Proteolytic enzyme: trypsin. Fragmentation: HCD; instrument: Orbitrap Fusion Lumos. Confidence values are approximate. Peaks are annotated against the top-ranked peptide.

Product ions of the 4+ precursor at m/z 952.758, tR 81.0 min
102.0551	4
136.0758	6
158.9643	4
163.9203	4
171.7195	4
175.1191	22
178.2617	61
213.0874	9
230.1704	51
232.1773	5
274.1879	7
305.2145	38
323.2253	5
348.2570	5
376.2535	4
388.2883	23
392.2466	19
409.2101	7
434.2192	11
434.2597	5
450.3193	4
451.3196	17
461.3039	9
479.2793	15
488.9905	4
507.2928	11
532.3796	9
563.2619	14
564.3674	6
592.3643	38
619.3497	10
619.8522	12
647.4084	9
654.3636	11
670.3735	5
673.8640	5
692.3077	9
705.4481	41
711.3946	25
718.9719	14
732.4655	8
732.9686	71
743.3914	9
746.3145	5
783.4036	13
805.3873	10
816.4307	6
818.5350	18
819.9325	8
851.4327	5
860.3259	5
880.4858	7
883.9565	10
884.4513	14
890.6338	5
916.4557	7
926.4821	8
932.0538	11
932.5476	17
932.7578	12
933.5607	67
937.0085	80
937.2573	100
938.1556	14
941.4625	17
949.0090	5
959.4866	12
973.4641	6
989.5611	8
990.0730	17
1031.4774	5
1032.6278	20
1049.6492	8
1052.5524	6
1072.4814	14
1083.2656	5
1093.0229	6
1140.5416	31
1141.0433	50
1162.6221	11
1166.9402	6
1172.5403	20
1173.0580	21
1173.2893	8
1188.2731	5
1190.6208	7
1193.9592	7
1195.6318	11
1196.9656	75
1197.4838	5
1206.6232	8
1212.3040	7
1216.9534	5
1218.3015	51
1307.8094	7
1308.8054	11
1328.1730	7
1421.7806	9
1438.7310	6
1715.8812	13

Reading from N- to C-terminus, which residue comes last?
Arginine, written R.

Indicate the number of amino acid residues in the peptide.
Peptide length = 24 residues.

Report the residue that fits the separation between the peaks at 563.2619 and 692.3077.
The distance between the peaks is 129.0458, which fits the residue mass of glutamate (E), 129.0426.

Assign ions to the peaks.
m/z 175.1191: y1+ +R
m/z 274.1879: y2+ +V
m/z 434.2192: y3+ +C(+57.02)
m/z 563.2619: y4+ +E
m/z 692.3077: y5+ +E
m/z 805.3873: y6+ +L
m/z 619.3497: y7++ +K(+304.21)
m/z 743.3914: y9++ +M(+15.99)T
m/z 851.4327: y11++ +TD
m/z 973.4641: y13++ +DE
m/z 1172.5403: y16++ +PWD
m/z 392.2466: b1+ +(+304.21)-S
m/z 479.2793: b2+ +S
m/z 592.3643: b3+ +I
m/z 705.4481: b4+ +L
m/z 818.5350: b5+ +L
m/z 933.5607: b6+ +D
m/z 1032.6278: b7+ +V
m/z 732.9686: b8++ +K(+304.21)
m/z 932.0538: b11++ +PWD
m/z 989.5611: b12++ +D
m/z 1421.7806: y9-CH4SO+
m/z 711.3946: y9-CH4SO++
m/z 941.4625: y13-CH4SO++
m/z 1140.5416: y16-CH4SO++
m/z 564.3674: a3+
m/z 647.4084: internal DVK(+304.21)
m/z 102.0551: imm E
m/z 305.2145: cleaved tag
m/z 619.8522: y7++ M+1
m/z 932.5476: b11++ M+1
m/z 1141.0433: y16-CH4SO++ M+1

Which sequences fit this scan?
(+304.21)-SSILLDVK(+304.21)PWDDETDM(+15.99)TK(+304.21)LEEC(+57.02)VR
Probability: 99%